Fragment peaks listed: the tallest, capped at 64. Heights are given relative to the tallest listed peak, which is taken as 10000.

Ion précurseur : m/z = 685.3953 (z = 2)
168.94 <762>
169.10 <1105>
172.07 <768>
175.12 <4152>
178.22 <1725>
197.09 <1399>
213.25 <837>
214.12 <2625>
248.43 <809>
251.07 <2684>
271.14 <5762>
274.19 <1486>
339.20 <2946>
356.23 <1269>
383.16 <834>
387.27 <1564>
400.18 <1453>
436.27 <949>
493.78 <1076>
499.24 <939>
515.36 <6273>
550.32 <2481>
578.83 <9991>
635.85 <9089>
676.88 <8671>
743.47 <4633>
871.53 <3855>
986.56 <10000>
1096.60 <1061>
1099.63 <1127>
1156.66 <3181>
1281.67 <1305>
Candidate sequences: {"VNGLDQLDKLVR": 0.99}
Chemical formula: C59H104N18O19
Monoisotopic mass: 1368.7725 Da
Matched intensity: 85%
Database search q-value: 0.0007
Species: Mycolicibacterium smegmatis
Explained peaks:
ion	m/z
int(NG)	172.07
y1+	175.12
b2-NH3+	197.09
b2+	214.12
b3+	271.14
y2+	274.19
y3+	387.27
int(NGLD)	400.18
y7++	436.27
y8++	493.78
b5+	499.24
y4+	515.36
y9++	550.32
y10++	578.83
y11++	635.85
parent-NH3++	676.88
y6+	743.47
y7+	871.53
y8+	986.56
b10+	1096.60
y9+	1099.63
y10+	1156.66

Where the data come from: The specimen is from Mycolicibacterium smegmatis. Experimental condition: material: cells; genotype: wild type (untagged); time: exponential phase (6 h); medium: Middlebrook 7H9 with 0.2% glycerol and 0.05% Tween 80; extract: anti-FLAG immunoprecipitation eluate. Cleavage enzyme: trypsin. For these measurements the instrument was Orbitrap Fusion Lumos and fragmentation was done by HCD.